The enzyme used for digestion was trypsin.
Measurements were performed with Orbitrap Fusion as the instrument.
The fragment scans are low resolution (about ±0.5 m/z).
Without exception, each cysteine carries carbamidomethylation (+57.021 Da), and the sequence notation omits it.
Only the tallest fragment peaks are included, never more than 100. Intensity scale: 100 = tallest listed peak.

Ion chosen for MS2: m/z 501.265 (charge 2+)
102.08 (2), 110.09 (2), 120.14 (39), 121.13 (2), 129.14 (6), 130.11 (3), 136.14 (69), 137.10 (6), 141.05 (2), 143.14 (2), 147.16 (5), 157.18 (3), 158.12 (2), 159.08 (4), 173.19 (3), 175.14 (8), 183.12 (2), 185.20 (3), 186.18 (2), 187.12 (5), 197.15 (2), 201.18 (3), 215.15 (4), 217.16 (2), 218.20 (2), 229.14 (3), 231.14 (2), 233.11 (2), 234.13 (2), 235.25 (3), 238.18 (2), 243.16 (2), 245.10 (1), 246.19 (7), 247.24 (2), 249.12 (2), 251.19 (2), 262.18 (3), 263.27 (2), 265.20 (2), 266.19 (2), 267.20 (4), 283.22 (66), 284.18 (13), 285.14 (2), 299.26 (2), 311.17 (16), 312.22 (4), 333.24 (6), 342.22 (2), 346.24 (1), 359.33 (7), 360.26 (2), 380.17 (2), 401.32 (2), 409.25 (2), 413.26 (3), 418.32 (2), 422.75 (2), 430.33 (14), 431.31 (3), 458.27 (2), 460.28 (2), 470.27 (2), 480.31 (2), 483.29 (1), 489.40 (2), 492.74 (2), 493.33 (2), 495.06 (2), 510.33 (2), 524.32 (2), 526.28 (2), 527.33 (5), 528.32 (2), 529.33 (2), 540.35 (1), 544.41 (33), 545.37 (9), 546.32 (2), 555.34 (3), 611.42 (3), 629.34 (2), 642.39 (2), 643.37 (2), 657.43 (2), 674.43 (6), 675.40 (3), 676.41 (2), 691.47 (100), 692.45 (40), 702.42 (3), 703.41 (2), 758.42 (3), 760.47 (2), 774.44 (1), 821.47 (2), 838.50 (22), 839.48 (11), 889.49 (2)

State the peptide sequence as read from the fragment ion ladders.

In neutral form, the 2+ precursor at m/z 501.265 has a mass of 1000.515 Da.

Start at 19.018 (water plus a proton) and follow the y series from the C-terminus:
y1 175.14: +156.12 = R
y2 246.19: +71.05 = A
y3 359.33: +113.14 = L/I
y4 430.33: +71.00 = A
y5 544.41: +114.08 = N
y6 691.47: +147.06 = F
y7 838.50: +147.03 = F
Intact peptide (MH+) less the final y ion: 163.02 = Y

The b ions, taken from the N-terminus, build up from a proton (1.007):
b2 311.17: +310.16 = a gap that fits F + Y, or M(+15.99) + Y (order open)
b3 458.27: +147.10 = F
b5 643.37: +185.10 = a gap that fits A + N, or G + K/Q (order open)
Interval from the last b ion to the full peptide (MH+ less H2O): 340.14 = an unresolved gap

Record: peptide YFFNAIAR, matched; mass 1000.513 Da, calculated. Caveat: nothing in these steps tells L from I.

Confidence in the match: 0.99
Fragment assignments: y1 at 175.14 | y2 at 246.19 | y3 at 359.33 | y4 at 430.33 | y5 at 544.41 | y6 at 691.47 | y7 at 838.50 | b2 at 311.17 | b3 at 458.27 | b5 at 643.37 | y1-H2O at 157.18 | y2-NH3 at 229.14 | y4-NH3 at 413.26 | y5-NH3 at 527.33 | y6-NH3 at 674.43 | b4-NH3 at 555.34 | a2 at 283.22 | immonium F at 120.14 | y3 M+1 at 360.26 | y4 M+1 at 431.31 | y5 M+1 at 545.37 | y6-NH3 M+1 at 675.40 | y6 M+1 at 692.45 | y7 M+1 at 839.48